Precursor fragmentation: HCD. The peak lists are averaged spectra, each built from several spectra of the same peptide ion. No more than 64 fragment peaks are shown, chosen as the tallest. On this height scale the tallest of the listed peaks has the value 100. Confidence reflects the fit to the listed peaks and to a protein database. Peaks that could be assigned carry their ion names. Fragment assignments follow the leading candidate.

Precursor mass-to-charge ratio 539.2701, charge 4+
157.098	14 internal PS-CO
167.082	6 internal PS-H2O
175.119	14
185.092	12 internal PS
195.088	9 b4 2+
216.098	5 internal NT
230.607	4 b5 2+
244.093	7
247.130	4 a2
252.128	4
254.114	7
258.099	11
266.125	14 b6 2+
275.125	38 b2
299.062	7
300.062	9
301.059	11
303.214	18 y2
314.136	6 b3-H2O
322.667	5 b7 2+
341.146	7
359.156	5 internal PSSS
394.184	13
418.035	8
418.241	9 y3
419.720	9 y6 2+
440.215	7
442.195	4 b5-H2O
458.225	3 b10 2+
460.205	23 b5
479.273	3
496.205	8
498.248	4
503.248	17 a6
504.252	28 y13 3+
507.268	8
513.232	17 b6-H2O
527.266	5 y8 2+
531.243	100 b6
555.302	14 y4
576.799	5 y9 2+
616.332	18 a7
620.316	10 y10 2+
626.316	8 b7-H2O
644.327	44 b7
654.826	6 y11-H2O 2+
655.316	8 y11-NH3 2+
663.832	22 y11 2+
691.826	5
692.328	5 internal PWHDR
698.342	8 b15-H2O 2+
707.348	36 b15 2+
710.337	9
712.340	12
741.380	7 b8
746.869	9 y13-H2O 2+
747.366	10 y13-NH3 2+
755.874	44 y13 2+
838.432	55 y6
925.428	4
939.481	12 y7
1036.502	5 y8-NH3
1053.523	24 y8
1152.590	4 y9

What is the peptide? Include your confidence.
HHGGAALPSSSVNTPWHDRK
Certainty: near certain

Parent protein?
Glycerol-3-phosphate regulon repressor (glpR, P0ACL0), residues 52 to 71.

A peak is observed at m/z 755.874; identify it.
The identity of the m/z 755.874 peak is y13 2+: the last 13 residues (PSSSVNTPWHDRK), charge 2+.

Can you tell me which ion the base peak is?
The peak at m/z 531.243 is the ion b6, which here means the first 6 residues (HHGGAA), charge 1+.

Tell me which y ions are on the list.
y2, y3, y4, y6, y7, y8, y9, y10, y11 and y13.